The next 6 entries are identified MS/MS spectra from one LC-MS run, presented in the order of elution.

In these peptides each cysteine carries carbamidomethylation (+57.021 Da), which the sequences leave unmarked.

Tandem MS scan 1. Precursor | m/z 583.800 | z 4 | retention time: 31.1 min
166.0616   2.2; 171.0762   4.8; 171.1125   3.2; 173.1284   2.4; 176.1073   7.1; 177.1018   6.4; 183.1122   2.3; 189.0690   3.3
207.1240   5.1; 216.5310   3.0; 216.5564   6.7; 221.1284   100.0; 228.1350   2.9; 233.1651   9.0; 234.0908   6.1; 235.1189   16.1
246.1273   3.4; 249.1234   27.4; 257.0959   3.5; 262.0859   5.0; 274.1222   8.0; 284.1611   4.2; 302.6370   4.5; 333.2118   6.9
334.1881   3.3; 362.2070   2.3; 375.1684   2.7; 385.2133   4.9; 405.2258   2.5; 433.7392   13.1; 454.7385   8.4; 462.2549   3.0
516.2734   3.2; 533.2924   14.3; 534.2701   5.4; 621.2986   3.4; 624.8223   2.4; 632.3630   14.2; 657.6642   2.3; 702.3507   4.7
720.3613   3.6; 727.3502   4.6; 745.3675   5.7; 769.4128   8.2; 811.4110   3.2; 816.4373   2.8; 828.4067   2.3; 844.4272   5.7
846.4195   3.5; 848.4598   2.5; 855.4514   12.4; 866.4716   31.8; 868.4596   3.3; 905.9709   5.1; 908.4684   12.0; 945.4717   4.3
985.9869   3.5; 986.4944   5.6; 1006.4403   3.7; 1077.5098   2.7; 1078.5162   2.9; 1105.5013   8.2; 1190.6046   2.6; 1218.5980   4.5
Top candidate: TFICTPDRFQTVPHVAESVK
Estimated confidence: 99%
PTMs: only the fixed ones
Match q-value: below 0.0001
Stretches of unproven order: T1-F2, P6-V12, S18-K20
Peak identities:
166.0616   2.2 [unassigned]; 171.0762   4.8 [unassigned]; 171.1125   3.2 [int(VA)]; 173.1284   2.4 [unassigned]; 176.1073   7.1 [unassigned]; 177.1018   6.4 [unassigned]; 183.1122   2.3 [unassigned]; 189.0690   3.3 [unassigned]
207.1240   5.1 [int(PH-CO)]; 216.5310   3.0 [unassigned]; 216.5564   6.7 [unassigned]; 221.1284   100.0 [a2+]; 228.1350   2.9 [unassigned]; 233.1651   9.0 [unassigned]; 234.0908   6.1 [int(CT-CO)]; 235.1189   16.1 [int(PH)]
246.1273   3.4 [int(IC-CO)]; 249.1234   27.4 [b2+]; 257.0959   3.5 [unassigned]; 262.0859   5.0 [int(CT)]; 274.1222   8.0 [int(IC)]; 284.1611   4.2 [unassigned]; 302.6370   4.5 [unassigned]; 333.2118   6.9 [y3+]
334.1881   3.3 [int(VPH)]; 362.2070   2.3 [b3+]; 375.1684   2.7 [int(ICT)]; 385.2133   4.9 [y7++]; 405.2258   2.5 [int(PHVA)]; 433.7392   13.1 [y8++]; 454.7385   8.4 [unassigned]; 462.2549   3.0 [y4+]
516.2734   3.2 [unassigned]; 533.2924   14.3 [y5+]; 534.2701   5.4 [int(PHVAE)]; 621.2986   3.4 [int(PHVAES)]; 624.8223   2.4 [unassigned]; 632.3630   14.2 [y6+]; 657.6642   2.3 [y17+++]; 702.3507   4.7 [unassigned]
720.3613   3.6 [unassigned]; 727.3502   4.6 [unassigned]; 745.3675   5.7 [unassigned]; 769.4128   8.2 [y7+]; 811.4110   3.2 [unassigned]; 816.4373   2.8 [unassigned]; 828.4067   2.3 [unassigned]; 844.4272   5.7 [unassigned]
846.4195   3.5 [unassigned]; 848.4598   2.5 [y8-H2O+]; 855.4514   12.4 [y15++]; 866.4716   31.8 [y8+]; 868.4596   3.3 [unassigned]; 905.9709   5.1 [y16++]; 908.4684   12.0 [unassigned]; 945.4717   4.3 [unassigned]
985.9869   3.5 [y17++]; 986.4944   5.6 [y17++ iso1]; 1006.4403   3.7 [unassigned]; 1077.5098   2.7 [unassigned]; 1078.5162   2.9 [unassigned]; 1105.5013   8.2 [unassigned]; 1190.6046   2.6 [unassigned]; 1218.5980   4.5 [unassigned]

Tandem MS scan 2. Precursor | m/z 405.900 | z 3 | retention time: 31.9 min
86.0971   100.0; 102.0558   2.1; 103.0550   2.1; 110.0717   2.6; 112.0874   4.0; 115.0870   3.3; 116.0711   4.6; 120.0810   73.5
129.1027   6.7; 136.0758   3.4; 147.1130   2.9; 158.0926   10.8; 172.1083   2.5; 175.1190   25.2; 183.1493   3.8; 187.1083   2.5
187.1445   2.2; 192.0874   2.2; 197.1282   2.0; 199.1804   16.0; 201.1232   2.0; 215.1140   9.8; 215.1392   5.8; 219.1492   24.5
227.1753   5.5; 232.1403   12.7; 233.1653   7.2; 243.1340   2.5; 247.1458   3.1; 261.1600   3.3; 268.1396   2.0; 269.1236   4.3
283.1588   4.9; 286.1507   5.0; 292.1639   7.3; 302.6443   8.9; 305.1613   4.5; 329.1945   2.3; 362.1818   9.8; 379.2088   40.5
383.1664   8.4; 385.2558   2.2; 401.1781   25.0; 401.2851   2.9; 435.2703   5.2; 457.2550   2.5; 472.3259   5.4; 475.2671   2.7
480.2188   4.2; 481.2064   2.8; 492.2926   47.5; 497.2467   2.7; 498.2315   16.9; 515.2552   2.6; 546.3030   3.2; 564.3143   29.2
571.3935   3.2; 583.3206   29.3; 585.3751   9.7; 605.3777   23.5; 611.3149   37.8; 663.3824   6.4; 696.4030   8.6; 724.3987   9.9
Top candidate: ERDPIILFGR
Estimated confidence: 99%
PTMs: none
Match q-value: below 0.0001
Stretches of unproven order: E1-R2
Peak identities:
86.0971   100.0 [Imm-L/I]; 102.0558   2.1 [a1+]; 103.0550   2.1 [unassigned]; 110.0717   2.6 [unassigned]; 112.0874   4.0 [Imm-R-NH3]; 115.0870   3.3 [unassigned]; 116.0711   4.6 [unassigned]; 120.0810   73.5 [Imm-F]
129.1027   6.7 [unassigned]; 136.0758   3.4 [unassigned]; 147.1130   2.9 [unassigned]; 158.0926   10.8 [y1-NH3+]; 172.1083   2.5 [unassigned]; 175.1190   25.2 [y1+]; 183.1493   3.8 [unassigned]; 187.1083   2.5 [unassigned]
187.1445   2.2 [unassigned]; 192.0874   2.2 [b3-H2O++]; 197.1282   2.0 [unassigned]; 199.1804   16.0 [int(II-CO)]; 201.1232   2.0 [unassigned]; 215.1140   9.8 [y2-NH3+]; 215.1392   5.8 [unassigned]; 219.1492   24.5 [unassigned]
227.1753   5.5 [int(II)]; 232.1403   12.7 [y2+]; 233.1653   7.2 [int(LF-CO)]; 243.1340   2.5 [unassigned]; 247.1458   3.1 [unassigned]; 261.1600   3.3 [int(LF)]; 268.1396   2.0 [b2-H2O+]; 269.1236   4.3 [b2-NH3+]
283.1588   4.9 [unassigned]; 286.1507   5.0 [b2+]; 292.1639   7.3 [unassigned]; 302.6443   8.9 [unassigned]; 305.1613   4.5 [unassigned]; 329.1945   2.3 [unassigned]; 362.1818   9.8 [y3-NH3+]; 379.2088   40.5 [y3+]
383.1664   8.4 [b3-H2O+]; 385.2558   2.2 [unassigned]; 401.1781   25.0 [b3+]; 401.2851   2.9 [unassigned]; 435.2703   5.2 [unassigned]; 457.2550   2.5 [unassigned]; 472.3259   5.4 [unassigned]; 475.2671   2.7 [y4-NH3+]
480.2188   4.2 [b4-H2O+]; 481.2064   2.8 [b4-NH3+]; 492.2926   47.5 [y4+]; 497.2467   2.7 [unassigned]; 498.2315   16.9 [b4+]; 515.2552   2.6 [unassigned]; 546.3030   3.2 [unassigned]; 564.3143   29.2 [unassigned]
571.3935   3.2 [unassigned]; 583.3206   29.3 [a5+]; 585.3751   9.7 [unassigned]; 605.3777   23.5 [y5+]; 611.3149   37.8 [b5+]; 663.3824   6.4 [unassigned]; 696.4030   8.6 [a6+]; 724.3987   9.9 [b6+]

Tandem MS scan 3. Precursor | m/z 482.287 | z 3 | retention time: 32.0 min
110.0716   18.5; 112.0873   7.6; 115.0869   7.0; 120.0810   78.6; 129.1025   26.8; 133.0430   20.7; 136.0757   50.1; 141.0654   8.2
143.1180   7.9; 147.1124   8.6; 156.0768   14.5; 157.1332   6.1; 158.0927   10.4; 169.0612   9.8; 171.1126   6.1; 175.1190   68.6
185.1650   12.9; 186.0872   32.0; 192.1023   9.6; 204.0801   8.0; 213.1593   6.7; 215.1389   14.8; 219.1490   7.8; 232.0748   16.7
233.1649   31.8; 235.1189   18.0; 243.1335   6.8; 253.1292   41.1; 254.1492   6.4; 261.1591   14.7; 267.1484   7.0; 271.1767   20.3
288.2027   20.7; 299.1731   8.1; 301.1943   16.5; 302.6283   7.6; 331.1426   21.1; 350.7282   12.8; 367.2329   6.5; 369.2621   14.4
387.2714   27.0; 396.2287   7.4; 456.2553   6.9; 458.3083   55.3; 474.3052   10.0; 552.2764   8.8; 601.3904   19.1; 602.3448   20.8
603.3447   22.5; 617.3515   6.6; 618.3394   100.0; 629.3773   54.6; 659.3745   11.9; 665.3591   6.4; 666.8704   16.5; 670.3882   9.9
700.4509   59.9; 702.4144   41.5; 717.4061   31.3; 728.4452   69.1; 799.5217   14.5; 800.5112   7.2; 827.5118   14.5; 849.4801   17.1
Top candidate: LVRPYVVCAVLR
Estimated confidence: 99%
PTMs: only the fixed ones
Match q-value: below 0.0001
Stretches of unproven order: L1-V2, P4-Y5
Peak identities:
110.0716   18.5 [unassigned]; 112.0873   7.6 [Imm-R-NH3]; 115.0869   7.0 [unassigned]; 120.0810   78.6 [unassigned]; 129.1025   26.8 [unassigned]; 133.0430   20.7 [Imm-C(cam)]; 136.0757   50.1 [Imm-Y]; 141.0654   8.2 [unassigned]
143.1180   7.9 [int(AV-CO)]; 147.1124   8.6 [unassigned]; 156.0768   14.5 [unassigned]; 157.1332   6.1 [unassigned]; 158.0927   10.4 [y1-NH3+]; 169.0612   9.8 [unassigned]; 171.1126   6.1 [int(AV)]; 175.1190   68.6 [y1+]
185.1650   12.9 [a2+]; 186.0872   32.0 [unassigned]; 192.1023   9.6 [unassigned]; 204.0801   8.0 [int(CA-CO)]; 213.1593   6.7 [b2+]; 215.1389   14.8 [unassigned]; 219.1490   7.8 [unassigned]; 232.0748   16.7 [int(CA)]
233.1649   31.8 [unassigned]; 235.1189   18.0 [unassigned]; 243.1335   6.8 [unassigned]; 253.1292   41.1 [unassigned]; 254.1492   6.4 [unassigned]; 261.1591   14.7 [unassigned]; 267.1484   7.0 [unassigned]; 271.1767   20.3 [y2-NH3+]
288.2027   20.7 [y2+]; 299.1731   8.1 [unassigned]; 301.1943   16.5 [unassigned]; 302.6283   7.6 [unassigned]; 331.1426   21.1 [int(VCA)]; 350.7282   12.8 [unassigned]; 367.2329   6.5 [unassigned]; 369.2621   14.4 [b3+]
387.2714   27.0 [y3+]; 396.2287   7.4 [unassigned]; 456.2553   6.9 [unassigned]; 458.3083   55.3 [y4+]; 474.3052   10.0 [unassigned]; 552.2764   8.8 [unassigned]; 601.3904   19.1 [unassigned]; 602.3448   20.8 [unassigned]
603.3447   22.5 [unassigned]; 617.3515   6.6 [unassigned]; 618.3394   100.0 [y5+]; 629.3773   54.6 [b5+]; 659.3745   11.9 [unassigned]; 665.3591   6.4 [unassigned]; 666.8704   16.5 [unassigned]; 670.3882   9.9 [unassigned]
700.4509   59.9 [a6+]; 702.4144   41.5 [unassigned]; 717.4061   31.3 [y6+]; 728.4452   69.1 [b6+]; 799.5217   14.5 [a7+]; 800.5112   7.2 [unassigned]; 827.5118   14.5 [b7+]; 849.4801   17.1 [unassigned]

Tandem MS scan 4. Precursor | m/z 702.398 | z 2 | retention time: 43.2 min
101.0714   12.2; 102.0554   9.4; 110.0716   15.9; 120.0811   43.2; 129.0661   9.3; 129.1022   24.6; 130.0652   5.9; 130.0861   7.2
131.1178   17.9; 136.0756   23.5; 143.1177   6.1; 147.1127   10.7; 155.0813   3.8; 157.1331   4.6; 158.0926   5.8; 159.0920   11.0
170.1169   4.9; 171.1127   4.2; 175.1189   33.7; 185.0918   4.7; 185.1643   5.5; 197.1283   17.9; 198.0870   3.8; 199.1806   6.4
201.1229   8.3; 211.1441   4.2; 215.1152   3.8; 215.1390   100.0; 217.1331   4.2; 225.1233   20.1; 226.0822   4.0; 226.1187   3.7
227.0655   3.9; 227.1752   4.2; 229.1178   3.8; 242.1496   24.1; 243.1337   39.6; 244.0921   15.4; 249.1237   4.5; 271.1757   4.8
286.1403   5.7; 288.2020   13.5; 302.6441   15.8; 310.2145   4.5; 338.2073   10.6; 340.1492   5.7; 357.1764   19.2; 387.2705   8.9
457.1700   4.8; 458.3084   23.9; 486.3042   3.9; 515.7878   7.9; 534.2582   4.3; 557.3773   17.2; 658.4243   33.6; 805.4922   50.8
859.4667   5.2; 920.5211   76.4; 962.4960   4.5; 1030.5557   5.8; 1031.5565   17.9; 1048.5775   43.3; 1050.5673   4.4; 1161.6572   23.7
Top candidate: EILQDFTVAVLR
Estimated confidence: 99%
PTMs: none
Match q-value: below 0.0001
Stretches of unproven order: E1-I2
Peak identities:
101.0714   12.2 [Imm-Q]; 102.0554   9.4 [a1+]; 110.0716   15.9 [unassigned]; 120.0811   43.2 [Imm-F]; 129.0661   9.3 [unassigned]; 129.1022   24.6 [unassigned]; 130.0652   5.9 [unassigned]; 130.0861   7.2 [unassigned]
131.1178   17.9 [unassigned]; 136.0756   23.5 [unassigned]; 143.1177   6.1 [int(VA-CO)]; 147.1127   10.7 [unassigned]; 155.0813   3.8 [unassigned]; 157.1331   4.6 [unassigned]; 158.0926   5.8 [y1-NH3+]; 159.0920   11.0 [unassigned]
170.1169   4.9 [unassigned]; 171.1127   4.2 [int(VA)]; 175.1189   33.7 [y1+]; 185.0918   4.7 [unassigned]; 185.1643   5.5 [unassigned]; 197.1283   17.9 [unassigned]; 198.0870   3.8 [unassigned]; 199.1806   6.4 [int(IL-CO)]
201.1229   8.3 [int(TV)]; 211.1441   4.2 [unassigned]; 215.1152   3.8 [unassigned]; 215.1390   100.0 [a2+]; 217.1331   4.2 [unassigned]; 225.1233   20.1 [b2-H2O+]; 226.0822   4.0 [unassigned]; 226.1187   3.7 [unassigned]
227.0655   3.9 [unassigned]; 227.1752   4.2 [int(IL)]; 229.1178   3.8 [unassigned]; 242.1496   24.1 [int(LQ)]; 243.1337   39.6 [b2+]; 244.0921   15.4 [int(QD)]; 249.1237   4.5 [int(FT)]; 271.1757   4.8 [y2-NH3+]
286.1403   5.7 [unassigned]; 288.2020   13.5 [y2+]; 302.6441   15.8 [unassigned]; 310.2145   4.5 [unassigned]; 338.2073   10.6 [b3-H2O+]; 340.1492   5.7 [unassigned]; 357.1764   19.2 [int(LQD)]; 387.2705   8.9 [y3+]
457.1700   4.8 [unassigned]; 458.3084   23.9 [y4+]; 486.3042   3.9 [unassigned]; 515.7878   7.9 [y9-H2O++]; 534.2582   4.3 [unassigned]; 557.3773   17.2 [y5+]; 658.4243   33.6 [y6+]; 805.4922   50.8 [y7+]
859.4667   5.2 [unassigned]; 920.5211   76.4 [y8+]; 962.4960   4.5 [unassigned]; 1030.5557   5.8 [unassigned]; 1031.5565   17.9 [y9-NH3+]; 1048.5775   43.3 [y9+]; 1050.5673   4.4 [unassigned]; 1161.6572   23.7 [y10+]

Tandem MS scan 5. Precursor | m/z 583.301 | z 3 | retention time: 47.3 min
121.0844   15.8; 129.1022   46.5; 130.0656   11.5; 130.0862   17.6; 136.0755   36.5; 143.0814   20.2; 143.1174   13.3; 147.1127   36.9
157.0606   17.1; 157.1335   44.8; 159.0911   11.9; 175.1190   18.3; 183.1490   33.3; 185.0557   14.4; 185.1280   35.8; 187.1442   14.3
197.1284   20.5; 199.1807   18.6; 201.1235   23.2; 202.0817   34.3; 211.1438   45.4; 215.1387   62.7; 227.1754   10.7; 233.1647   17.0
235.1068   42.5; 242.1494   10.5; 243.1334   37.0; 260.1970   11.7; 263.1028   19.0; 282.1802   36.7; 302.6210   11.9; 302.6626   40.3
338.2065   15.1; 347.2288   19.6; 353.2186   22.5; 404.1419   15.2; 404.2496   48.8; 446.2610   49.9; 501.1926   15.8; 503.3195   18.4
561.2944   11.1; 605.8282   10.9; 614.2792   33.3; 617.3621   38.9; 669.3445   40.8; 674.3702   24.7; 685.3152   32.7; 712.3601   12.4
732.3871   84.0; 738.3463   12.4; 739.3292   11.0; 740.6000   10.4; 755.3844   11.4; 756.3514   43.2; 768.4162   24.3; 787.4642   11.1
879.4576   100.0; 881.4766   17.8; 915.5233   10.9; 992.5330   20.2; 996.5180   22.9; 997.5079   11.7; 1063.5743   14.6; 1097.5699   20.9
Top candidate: SNSDPLAALFDNVGSLK
Estimated confidence: 99%
PTMs: none
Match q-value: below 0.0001
Stretches of unproven order: S1-N2, S3-D4
Peak identities:
121.0844   15.8 [unassigned]; 129.1022   46.5 [y1-H2O+]; 130.0656   11.5 [unassigned]; 130.0862   17.6 [y1-NH3+]; 136.0755   36.5 [unassigned]; 143.0814   20.2 [unassigned]; 143.1174   13.3 [unassigned]; 147.1127   36.9 [y1+]
157.0606   17.1 [unassigned]; 157.1335   44.8 [unassigned]; 159.0911   11.9 [unassigned]; 175.1190   18.3 [unassigned]; 183.1490   33.3 [unassigned]; 185.0557   14.4 [b2-NH3+]; 185.1280   35.8 [unassigned]; 187.1442   14.3 [unassigned]
197.1284   20.5 [unassigned]; 199.1807   18.6 [unassigned]; 201.1235   23.2 [unassigned]; 202.0817   34.3 [b2+]; 211.1438   45.4 [unassigned]; 215.1387   62.7 [unassigned]; 227.1754   10.7 [unassigned]; 233.1647   17.0 [unassigned]
235.1068   42.5 [unassigned]; 242.1494   10.5 [unassigned]; 243.1334   37.0 [unassigned]; 260.1970   11.7 [y2+]; 263.1028   19.0 [unassigned]; 282.1802   36.7 [int(PLA)]; 302.6210   11.9 [unassigned]; 302.6626   40.3 [unassigned]
338.2065   15.1 [unassigned]; 347.2288   19.6 [y3+]; 353.2186   22.5 [int(PLAA)]; 404.1419   15.2 [b4+]; 404.2496   48.8 [y4+]; 446.2610   49.9 [unassigned]; 501.1926   15.8 [b5+]; 503.3195   18.4 [y5+]
561.2944   11.1 [unassigned]; 605.8282   10.9 [unassigned]; 614.2792   33.3 [b6+]; 617.3621   38.9 [y6+]; 669.3445   40.8 [unassigned]; 674.3702   24.7 [unassigned]; 685.3152   32.7 [b7+]; 712.3601   12.4 [unassigned]
732.3871   84.0 [y7+]; 738.3463   12.4 [b8-H2O+]; 739.3292   11.0 [b8-NH3+]; 740.6000   10.4 [unassigned]; 755.3844   11.4 [unassigned]; 756.3514   43.2 [b8+]; 768.4162   24.3 [unassigned]; 787.4642   11.1 [unassigned]
879.4576   100.0 [y8+]; 881.4766   17.8 [unassigned]; 915.5233   10.9 [unassigned]; 992.5330   20.2 [y9+]; 996.5180   22.9 [unassigned]; 997.5079   11.7 [unassigned]; 1063.5743   14.6 [y10+]; 1097.5699   20.9 [unassigned]
Further peaks fit a co-eluting peptide: ELIAILTDLVTQHQR, charge 3, m/z 584.00; its peaks: 175.1190 is y1+, 243.1334 is b2+, 669.3445 is y5+, 768.4162 is y6+, 996.5180 is y8+, 1097.5699 is y9+

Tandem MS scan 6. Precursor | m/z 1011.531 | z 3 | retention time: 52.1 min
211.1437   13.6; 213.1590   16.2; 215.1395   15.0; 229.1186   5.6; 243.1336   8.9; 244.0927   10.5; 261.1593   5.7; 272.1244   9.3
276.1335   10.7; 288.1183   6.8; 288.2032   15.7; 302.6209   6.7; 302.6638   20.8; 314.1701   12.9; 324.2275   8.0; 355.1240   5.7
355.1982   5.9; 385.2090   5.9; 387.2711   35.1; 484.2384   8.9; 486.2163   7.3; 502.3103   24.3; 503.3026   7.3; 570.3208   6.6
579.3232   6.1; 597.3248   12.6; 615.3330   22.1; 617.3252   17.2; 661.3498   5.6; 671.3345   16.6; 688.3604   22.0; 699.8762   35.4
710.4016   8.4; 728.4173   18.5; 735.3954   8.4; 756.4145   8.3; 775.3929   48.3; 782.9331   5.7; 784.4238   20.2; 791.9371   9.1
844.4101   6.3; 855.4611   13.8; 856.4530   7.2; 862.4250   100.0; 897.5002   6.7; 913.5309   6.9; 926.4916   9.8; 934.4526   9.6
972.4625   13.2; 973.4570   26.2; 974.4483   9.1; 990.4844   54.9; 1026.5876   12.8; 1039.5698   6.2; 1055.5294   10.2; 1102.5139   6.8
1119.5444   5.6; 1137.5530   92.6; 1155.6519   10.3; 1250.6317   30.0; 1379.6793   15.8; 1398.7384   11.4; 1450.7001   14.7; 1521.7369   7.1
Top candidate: LTSAELLGKLEQDLAAELFQSSADDVLR
Estimated confidence: 99%
PTMs: none
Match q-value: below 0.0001
Stretches of unproven order: L1-T2, S3-L6, G8-K9, L10-E11, Q12-D13, L27-R28
Peak identities:
211.1437   13.6 [unassigned]; 213.1590   16.2 [int(VL)]; 215.1395   15.0 [b2+]; 229.1186   5.6 [int(DL)]; 243.1336   8.9 [int(EL)]; 244.0927   10.5 [int(QD)]; 261.1593   5.7 [int(LF)]; 272.1244   9.3 [int(AAE)]
276.1335   10.7 [int(FQ)]; 288.1183   6.8 [int(SAE)]; 288.2032   15.7 [y2+]; 302.6209   6.7 [unassigned]; 302.6638   20.8 [unassigned]; 314.1701   12.9 [int(AEL)]; 324.2275   8.0 [unassigned]; 355.1240   5.7 [unassigned]
355.1982   5.9 [b4-H2O+]; 385.2090   5.9 [int(LAAE)]; 387.2711   35.1 [y3+]; 484.2384   8.9 [b5-H2O+]; 486.2163   7.3 [int(LEQD)]; 502.3103   24.3 [unassigned]; 503.3026   7.3 [unassigned]; 570.3208   6.6 [unassigned]
579.3232   6.1 [unassigned]; 597.3248   12.6 [b6-H2O+]; 615.3330   22.1 [b6+]; 617.3252   17.2 [y5+]; 661.3498   5.6 [unassigned]; 671.3345   16.6 [y6-NH3+]; 688.3604   22.0 [y6+]; 699.8762   35.4 [b13++]
710.4016   8.4 [b7-H2O+]; 728.4173   18.5 [b7+]; 735.3954   8.4 [unassigned]; 756.4145   8.3 [b14++]; 775.3929   48.3 [y7+]; 782.9331   5.7 [b15-H2O++]; 784.4238   20.2 [unassigned]; 791.9371   9.1 [b15++]
844.4101   6.3 [y8-H2O+]; 855.4611   13.8 [unassigned]; 856.4530   7.2 [unassigned]; 862.4250   100.0 [y8+]; 897.5002   6.7 [unassigned]; 913.5309   6.9 [b9+]; 926.4916   9.8 [unassigned]; 934.4526   9.6 [unassigned]
972.4625   13.2 [y9-H2O+]; 973.4570   26.2 [y9-NH3+]; 974.4483   9.1 [unassigned]; 990.4844   54.9 [y9+]; 1026.5876   12.8 [unassigned]; 1039.5698   6.2 [unassigned]; 1055.5294   10.2 [unassigned]; 1102.5139   6.8 [unassigned]
1119.5444   5.6 [y10-H2O+]; 1137.5530   92.6 [y10+]; 1155.6519   10.3 [b11+]; 1250.6317   30.0 [y11+]; 1379.6793   15.8 [y12+]; 1398.7384   11.4 [b13+]; 1450.7001   14.7 [y13+]; 1521.7369   7.1 [y14+]

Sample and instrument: Source species: Echinococcus multilocularis. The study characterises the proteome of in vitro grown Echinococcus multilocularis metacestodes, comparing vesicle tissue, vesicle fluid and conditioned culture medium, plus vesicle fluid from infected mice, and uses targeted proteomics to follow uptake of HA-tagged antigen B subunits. Vesicle tissue lysed in 8 M urea, reduced, alkylated, short SDS-PAGE, lane cut into five slices, in-gel trypsin digestion; nanoLC C18 40-min gradient on Q Exactive, data-dependent top-10 label-free acquisition. Sample conditions: material: metacestode vesicle tissue; method: nanoLC C18, Q Exactive, data-dependent label-free. Digestion protease: trypsin. Tandem mass spectra were obtained by HCD.